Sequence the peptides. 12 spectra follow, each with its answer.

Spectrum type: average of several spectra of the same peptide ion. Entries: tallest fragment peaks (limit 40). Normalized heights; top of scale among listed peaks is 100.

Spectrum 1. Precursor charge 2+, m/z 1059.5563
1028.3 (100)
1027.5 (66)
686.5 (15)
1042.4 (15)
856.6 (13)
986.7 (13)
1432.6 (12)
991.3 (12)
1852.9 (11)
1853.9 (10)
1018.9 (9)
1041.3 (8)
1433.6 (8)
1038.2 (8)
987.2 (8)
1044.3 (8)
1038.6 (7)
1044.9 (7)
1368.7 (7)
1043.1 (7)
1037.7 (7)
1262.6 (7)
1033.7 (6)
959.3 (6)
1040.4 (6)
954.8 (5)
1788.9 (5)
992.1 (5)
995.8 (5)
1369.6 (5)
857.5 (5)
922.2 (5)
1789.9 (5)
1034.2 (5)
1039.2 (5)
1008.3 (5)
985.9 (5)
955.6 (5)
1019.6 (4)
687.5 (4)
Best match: HKGGPM[Oxidation]FYAASVGLPTVLEK
How sure: strong, 90%
Runners-up: none close
Monoisotopic mass: 2117.0979 Da; Bond coverage: 6 of 19; Protein match: Peroxisomal bifunctional enzyme (Ehhadh, P07896); Location: 658-677; Species: Rattus norvegicus
Fragment annotation:
mz,ion
686.5,y6
856.6,y8 +GL
1042.4,y10 +SV
1852.9,y18
991.3,y19(2+) +K
1262.6,b12
1432.6,b14 +GL
986.7,b19(2+)
687.5,y6+i
857.5,y8+i
1433.6,b14+i
1853.9,y18+i

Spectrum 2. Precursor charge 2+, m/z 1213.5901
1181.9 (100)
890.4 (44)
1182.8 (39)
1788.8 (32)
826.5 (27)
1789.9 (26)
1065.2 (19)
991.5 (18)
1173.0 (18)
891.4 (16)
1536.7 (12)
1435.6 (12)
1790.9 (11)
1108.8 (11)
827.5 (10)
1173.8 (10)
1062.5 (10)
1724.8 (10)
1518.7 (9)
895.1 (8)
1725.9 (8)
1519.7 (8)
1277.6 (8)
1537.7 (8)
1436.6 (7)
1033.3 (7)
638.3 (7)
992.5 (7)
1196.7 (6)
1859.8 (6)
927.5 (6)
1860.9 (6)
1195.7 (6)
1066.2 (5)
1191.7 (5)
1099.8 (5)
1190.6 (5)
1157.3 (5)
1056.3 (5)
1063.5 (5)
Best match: LPSPTAAPQQSASQATPM[Oxidation]TQGQGR
How sure: strong, 90%
Runners-up: none close
Monoisotopic mass: 2425.1656 Da; Bond coverage: 10 of 23; Protein match: Synapsin-1 (Syn1, P09951); Location: 506-529; Species: Rattus norvegicus
Fragment annotation:
mz,ion
890.4,y8
1062.5,y10 +AT
1190.6,y11 +Q
1277.6,y12 +S
1435.6,y14 +SA
1788.8,y17 +PQQ
895.1,y17(2+)
1859.8,y18 +A
1065.2,y21(2+) +PTA
1108.8,y22(2+) +S
1157.3,y23(2+) +P
638.3,b7
1536.7,b16
1518.7,b16-H2O
991.5,b10 or y9
891.4,y8+i
1063.5,y10+i
1436.6,y14+i
1537.7,b16+i
1789.9,y17+i
1860.9,y18+i

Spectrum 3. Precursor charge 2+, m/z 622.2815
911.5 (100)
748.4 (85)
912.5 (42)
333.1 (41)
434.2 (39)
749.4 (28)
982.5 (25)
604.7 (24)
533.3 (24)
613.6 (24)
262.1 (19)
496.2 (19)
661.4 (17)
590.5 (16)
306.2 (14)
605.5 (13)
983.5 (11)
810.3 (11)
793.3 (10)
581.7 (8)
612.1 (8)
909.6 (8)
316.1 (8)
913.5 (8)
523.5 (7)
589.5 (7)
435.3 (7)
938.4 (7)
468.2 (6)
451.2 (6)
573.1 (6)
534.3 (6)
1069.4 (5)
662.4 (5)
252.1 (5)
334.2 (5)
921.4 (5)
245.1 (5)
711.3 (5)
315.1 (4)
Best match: M[Oxidation]NAYSQVQMR
How sure: very strong, 99%
Runners-up: none close
Monoisotopic mass: 1242.5485 Da; Bond coverage: 8 of 9; Protein match: Alpha-S1-casein (Csn1s1, P02661); Location: 214-223; Species: Rattus norvegicus
Fragment annotation:
mz,ion
306.2,y2 +MR
434.2,y3 +Q
533.3,y4 +V
661.4,y5 +Q
748.4,y6 +S
911.5,y7 +Y
982.5,y8 +A
262.1,b2 +M[Oxidation]N
333.1,b3 +A
496.2,b4 +Y
711.3,b6 +SQ
810.3,b7 +V
938.4,b8 +Q
1069.4,b9 +M
245.1,b2-NH3
315.1,b3-H2O
316.1,b3-NH3
793.3,b7-NH3
921.4,b8-NH3
468.2,a4
613.6,prec-H2O(2+)
435.3,y3+i
534.3,y4+i
662.4,y5+i
749.4,y6+i
912.5,y7+i
983.5,y8+i

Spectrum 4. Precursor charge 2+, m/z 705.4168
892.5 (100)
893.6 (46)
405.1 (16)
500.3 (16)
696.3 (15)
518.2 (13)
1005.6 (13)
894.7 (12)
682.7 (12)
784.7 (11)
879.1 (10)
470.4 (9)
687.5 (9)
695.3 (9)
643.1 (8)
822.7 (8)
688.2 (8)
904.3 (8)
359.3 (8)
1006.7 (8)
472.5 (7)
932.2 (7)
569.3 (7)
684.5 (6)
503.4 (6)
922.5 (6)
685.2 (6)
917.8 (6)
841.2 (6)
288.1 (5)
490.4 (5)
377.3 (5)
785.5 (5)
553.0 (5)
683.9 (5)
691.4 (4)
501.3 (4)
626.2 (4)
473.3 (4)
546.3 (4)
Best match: GTFVIPLLVSAHR
How sure: very strong, 99%
Runners-up: none close
Monoisotopic mass: 1408.8191 Da; Bond coverage: 5 of 12
Fragment annotation:
mz,ion
470.4,y4
569.3,y5 +V
892.5,y8 +PLL
1005.6,y9 +I
503.4,y9(2+)
553.0,y10(2+) +V
405.1,b4
518.2,b5 +I
288.1,b3-H2O
500.3,b5-H2O
922.5,b9-H2O
377.3,a4
490.4,a5
696.3,prec-H2O(2+)
501.3,b5-H2O+i
893.6,y8+i
1006.7,y9+i

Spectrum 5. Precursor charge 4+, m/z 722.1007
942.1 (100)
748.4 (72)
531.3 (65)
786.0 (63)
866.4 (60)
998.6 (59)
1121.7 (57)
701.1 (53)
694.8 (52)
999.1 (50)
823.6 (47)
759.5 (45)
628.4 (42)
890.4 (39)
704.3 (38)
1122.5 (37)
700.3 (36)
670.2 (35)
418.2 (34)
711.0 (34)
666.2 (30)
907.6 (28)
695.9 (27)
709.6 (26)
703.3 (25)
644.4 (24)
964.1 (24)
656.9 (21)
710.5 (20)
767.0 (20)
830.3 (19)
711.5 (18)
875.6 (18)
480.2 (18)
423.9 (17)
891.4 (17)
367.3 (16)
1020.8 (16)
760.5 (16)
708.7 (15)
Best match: HLESHELLLDC[Carbamidomethyl]YDKEIMDILNER
How sure: strong, 90%
Runners-up: none close
Monoisotopic mass: 2884.3735 Da; Bond coverage: 10 of 22
Fragment annotation:
mz,ion
418.2,y3 +NER
531.3,y4 +L
644.4,y5 +I
759.5,y6 +D
890.4,y7 +M
907.6,y14(2+)
964.1,y15(2+) +L
1020.8,y16(2+) +L
367.3,b6(2+)
423.9,b7(2+) +L
480.2,b8(2+) +L
942.1,b15(2+)
628.4,b15(3+)
998.6,b16(2+) +I
666.2,b16(3+)
1121.7,b18(2+) +MD
748.4,b18(3+)
786.0,b19(3+) +I
823.6,b20(3+) +L
760.5,y6+i
891.4,y7+i

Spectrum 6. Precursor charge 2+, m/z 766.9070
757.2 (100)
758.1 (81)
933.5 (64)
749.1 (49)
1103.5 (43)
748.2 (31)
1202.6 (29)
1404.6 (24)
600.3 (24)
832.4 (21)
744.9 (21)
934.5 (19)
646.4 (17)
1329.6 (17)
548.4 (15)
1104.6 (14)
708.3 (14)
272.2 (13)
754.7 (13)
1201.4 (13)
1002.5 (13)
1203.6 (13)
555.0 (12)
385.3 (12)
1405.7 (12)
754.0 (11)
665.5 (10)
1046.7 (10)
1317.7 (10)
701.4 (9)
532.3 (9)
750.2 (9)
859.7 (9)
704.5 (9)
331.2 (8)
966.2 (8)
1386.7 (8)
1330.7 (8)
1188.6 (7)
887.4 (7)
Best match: KSDVGITWNSLQGK
How sure: very strong, 99%
Runners-up: none close
Monoisotopic mass: 1531.7995 Da; Bond coverage: 10 of 13
Fragment annotation:
mz,ion
532.3,y5
646.4,y6 +N
832.4,y7 +W
933.5,y8 +T
1046.7,y9 +I
1103.5,y10 +G
1202.6,y11 +V
1317.7,y12 +D
1404.6,y13 +S
331.2,b3 +KSD
600.3,b6 +VGI
701.4,b7 +T
887.4,b8 +W
1329.6,b12
665.5,b12(2+)
934.5,y8+i
1104.6,y10+i
1203.6,y11+i
1330.7,b12+i
1405.7,y13+i

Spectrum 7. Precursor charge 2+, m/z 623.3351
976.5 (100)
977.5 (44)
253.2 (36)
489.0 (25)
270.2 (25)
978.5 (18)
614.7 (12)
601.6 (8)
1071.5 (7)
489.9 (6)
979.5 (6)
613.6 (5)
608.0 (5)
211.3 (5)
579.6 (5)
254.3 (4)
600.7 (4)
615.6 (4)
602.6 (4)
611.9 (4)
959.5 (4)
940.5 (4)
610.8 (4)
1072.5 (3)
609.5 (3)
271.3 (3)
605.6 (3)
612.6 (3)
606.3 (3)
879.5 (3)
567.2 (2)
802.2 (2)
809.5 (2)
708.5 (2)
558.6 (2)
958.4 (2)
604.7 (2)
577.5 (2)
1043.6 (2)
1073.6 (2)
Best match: LRPPIMTMMR
How sure: very strong, 99%
Runners-up: none close
Monoisotopic mass: 1244.6556 Da; Bond coverage: 7 of 9; Protein match: Lanosterol 14-alpha demethylase (Cyp51a1, Q64654); Location: 373-382; Species: Rattus norvegicus
Fragment annotation:
mz,ion
879.5,y7
976.5,y8 +P
489.0,y8(2+)
270.2,b2 +LR
577.5,b5 +PPI
708.5,b6 +M
809.5,b7 +T
940.5,b8 +M
1071.5,b9 +M
958.4,y8-H2O
959.5,y8-NH3
253.2,b2-NH3
1043.6,a9
977.5,y8+i
1072.5,b9+i

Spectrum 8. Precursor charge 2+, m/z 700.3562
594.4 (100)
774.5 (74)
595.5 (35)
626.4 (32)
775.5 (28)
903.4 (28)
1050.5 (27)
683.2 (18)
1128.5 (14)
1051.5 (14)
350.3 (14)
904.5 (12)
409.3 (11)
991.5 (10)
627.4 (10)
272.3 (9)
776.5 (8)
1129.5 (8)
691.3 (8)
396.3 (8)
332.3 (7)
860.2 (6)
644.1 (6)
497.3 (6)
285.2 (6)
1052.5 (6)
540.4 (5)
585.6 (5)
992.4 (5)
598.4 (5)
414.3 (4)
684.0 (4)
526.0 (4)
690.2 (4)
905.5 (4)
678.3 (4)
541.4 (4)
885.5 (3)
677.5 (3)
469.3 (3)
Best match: LVHFEPHMHPR
How sure: very strong, 99%
Runners-up: none close
Monoisotopic mass: 1398.6979 Da; Bond coverage: 9 of 10
Fragment annotation:
mz,ion
272.3,y2 +PR
409.3,y3 +H
540.4,y4 +M
677.5,y5 +H
774.5,y6 +P
903.4,y7 +E
1050.5,y8 +F
526.0,y8(2+)
594.4,y9(2+) +H
644.1,y10(2+) +V
350.3,b3 +LVH
497.3,b4 +F
626.4,b5 +E
991.5,b8 +PHM
1128.5,b9 +H
885.5,y7-H2O
332.3,b3-H2O
469.3,a4
598.4,a5
691.3,prec-H2O(2+)
627.4,b5+i
775.5,y6+i
904.5,y7+i
992.4,b8+i
1051.5,y8+i
1129.5,b9+i

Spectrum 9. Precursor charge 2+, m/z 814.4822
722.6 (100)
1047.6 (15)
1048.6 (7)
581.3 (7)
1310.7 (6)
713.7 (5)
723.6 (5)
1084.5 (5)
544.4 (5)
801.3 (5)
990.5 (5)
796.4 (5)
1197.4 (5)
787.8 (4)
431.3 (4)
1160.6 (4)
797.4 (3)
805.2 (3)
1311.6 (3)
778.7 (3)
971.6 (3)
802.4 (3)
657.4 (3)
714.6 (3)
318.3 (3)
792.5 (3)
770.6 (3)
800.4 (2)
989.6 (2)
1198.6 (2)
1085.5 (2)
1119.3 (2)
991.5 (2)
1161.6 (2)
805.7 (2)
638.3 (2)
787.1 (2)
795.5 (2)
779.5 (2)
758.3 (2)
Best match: LAPWIGYGLLLLNGK
How sure: very strong, 99%
Runners-up: none close
Monoisotopic mass: 1626.9497 Da; Bond coverage: 10 of 14
Fragment annotation:
mz,ion
318.3,y3 +NGK
431.3,y4 +L
544.4,y5 +L
657.4,y6 +L
770.6,y7 +L
990.5,y9 +YG
1047.6,y10 +G
1160.6,y11 +I
722.6,y13(2+) +PW
581.3,b5
638.3,b6 +G
801.3,b7 +Y
971.6,b9 +GL
1084.5,b10 +L
1310.7,b12 +LL
802.4,b7+i
991.5,y9+i
1048.6,y10+i
1085.5,b10+i
1161.6,y11+i
1311.6,b12+i

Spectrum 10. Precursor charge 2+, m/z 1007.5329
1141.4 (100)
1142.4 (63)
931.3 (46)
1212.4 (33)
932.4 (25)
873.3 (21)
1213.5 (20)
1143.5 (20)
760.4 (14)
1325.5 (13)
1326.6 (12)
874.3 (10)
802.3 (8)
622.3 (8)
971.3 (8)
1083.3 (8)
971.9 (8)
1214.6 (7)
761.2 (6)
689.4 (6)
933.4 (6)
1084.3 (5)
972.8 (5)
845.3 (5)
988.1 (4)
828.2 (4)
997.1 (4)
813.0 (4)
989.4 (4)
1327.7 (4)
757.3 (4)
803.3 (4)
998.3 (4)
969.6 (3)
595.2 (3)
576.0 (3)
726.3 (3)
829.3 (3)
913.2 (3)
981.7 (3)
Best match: LFEWLLAPLPPDHFYR
How sure: strong, 90%
Runners-up: none close
Monoisotopic mass: 2013.0513 Da; Bond coverage: 7 of 15; Protein match: Ribosomal oxygenase 1 (Riox1, D3ZU57); Location: 161-176; Species: Rattus norvegicus
Fragment annotation:
mz,ion
622.3,y4
931.3,y7 +PPD
1141.4,y9 +PL
1212.4,y10 +A
1325.5,y11 +L
813.0,y13(2+) +WL
576.0,b4
802.3,b6 +LL
873.3,b7 +A
913.2,y7-H2O
845.3,a7
803.3,b6+i
874.3,b7+i
932.4,y7+i
1142.4,y9+i
1213.5,y10+i
1326.6,y11+i

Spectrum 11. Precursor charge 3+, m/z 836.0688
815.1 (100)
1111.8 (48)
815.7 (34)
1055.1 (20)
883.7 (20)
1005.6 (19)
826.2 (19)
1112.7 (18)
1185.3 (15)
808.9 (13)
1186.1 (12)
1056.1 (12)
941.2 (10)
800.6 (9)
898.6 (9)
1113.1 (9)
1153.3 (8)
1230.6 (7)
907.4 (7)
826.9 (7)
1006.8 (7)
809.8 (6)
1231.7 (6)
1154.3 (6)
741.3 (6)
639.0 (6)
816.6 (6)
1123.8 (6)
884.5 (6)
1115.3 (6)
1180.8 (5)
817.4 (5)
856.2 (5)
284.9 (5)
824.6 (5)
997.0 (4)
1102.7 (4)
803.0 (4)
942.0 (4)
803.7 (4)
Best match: HM[Oxidation]LVEDDYTRPPEPVYSTVNK
How sure: very strong, 99%
Runners-up: none close
Monoisotopic mass: 2505.1846 Da; Bond coverage: 12 of 20; Protein match: Disks large homolog 2 (Dlg2, Q63622); Location: 333-353; Species: Rattus norvegicus
Fragment annotation:
mz,ion
907.4,y8
1230.6,y11 +PPE
826.2,y14(2+) +YTR
883.7,y15(2+) +D
941.2,y16(2+) +D
1005.6,y17(2+) +E
1055.1,y18(2+) +V
1111.8,y19(2+) +L
1185.3,y20(2+) +M[Oxidation]
284.9,b2 +HM[Oxidation]
741.3,b6
856.2,b7 +D
639.0,b10(2+) +YTR
800.6,b13(2+) +PPE
898.6,b15(2+) +PV
1123.8,b19(2+)
1180.8,b20(2+) +N
1231.7,y11+i

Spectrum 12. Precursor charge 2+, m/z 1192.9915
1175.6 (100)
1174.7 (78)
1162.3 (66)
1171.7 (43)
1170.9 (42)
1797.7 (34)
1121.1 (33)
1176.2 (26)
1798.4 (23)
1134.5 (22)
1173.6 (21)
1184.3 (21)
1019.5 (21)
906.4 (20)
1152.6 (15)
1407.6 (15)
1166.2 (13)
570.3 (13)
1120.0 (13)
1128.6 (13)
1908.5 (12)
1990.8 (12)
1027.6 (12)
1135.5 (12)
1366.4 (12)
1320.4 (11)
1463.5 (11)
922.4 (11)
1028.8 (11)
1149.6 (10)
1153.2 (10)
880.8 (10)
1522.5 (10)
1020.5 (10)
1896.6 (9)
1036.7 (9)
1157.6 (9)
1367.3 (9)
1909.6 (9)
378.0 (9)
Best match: GSWGTVC[Carbamidomethyl]DDSWDLNDAEVAC[Carbamidomethyl]K
How sure: very strong, 99%
Runners-up: none close
Monoisotopic mass: 2383.9685 Da; Bond coverage: 8 of 20
Fragment annotation:
mz,ion
378.0,y3 +AC[Carbamidomethyl]K
906.4,y8
1019.5,y9 +L
1134.5,y10 +D
1407.6,y12 +SW
1522.5,y13 +D
1797.7,y15 +C[Carbamidomethyl]D
1121.1,y19(2+)
1366.4,b12
570.3,b6-H2O
1990.8,b18-NH3
1184.3,prec-H2O(2+)
1020.5,y9+i
1135.5,y10+i
1367.3,b12+i

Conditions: The sample derives from Rattus norvegicus. Peptide fragmentation: CID. Fragment m/z values are accurate only to about 0.5.